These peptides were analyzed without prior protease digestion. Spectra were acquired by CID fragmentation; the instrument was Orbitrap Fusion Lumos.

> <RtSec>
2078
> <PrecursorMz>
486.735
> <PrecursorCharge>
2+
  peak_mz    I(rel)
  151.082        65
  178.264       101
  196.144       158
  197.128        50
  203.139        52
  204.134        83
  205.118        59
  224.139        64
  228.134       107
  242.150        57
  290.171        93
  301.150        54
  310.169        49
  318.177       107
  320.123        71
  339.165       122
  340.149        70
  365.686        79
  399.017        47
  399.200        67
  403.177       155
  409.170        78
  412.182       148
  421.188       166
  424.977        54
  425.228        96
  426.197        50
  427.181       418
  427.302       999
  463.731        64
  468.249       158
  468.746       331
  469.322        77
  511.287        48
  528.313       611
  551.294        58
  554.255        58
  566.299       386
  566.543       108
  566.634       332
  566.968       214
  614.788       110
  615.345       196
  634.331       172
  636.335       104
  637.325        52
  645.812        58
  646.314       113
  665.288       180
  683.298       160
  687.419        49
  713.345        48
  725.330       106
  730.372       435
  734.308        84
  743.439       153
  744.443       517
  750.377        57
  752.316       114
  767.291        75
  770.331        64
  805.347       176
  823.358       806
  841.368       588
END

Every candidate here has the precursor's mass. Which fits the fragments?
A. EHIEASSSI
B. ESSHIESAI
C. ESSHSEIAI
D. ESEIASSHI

B.

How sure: probable, 95%
Labelled peaks: y2 203.139 | y3 290.171 | b8-H2O²⁺ 412.182 | b8²⁺ 421.188 | b5 554.255 | b6-H2O 665.288 | b6 683.298 | b7-H2O 752.316 | b7 770.331 | b8-H2O 823.358 | b8 841.368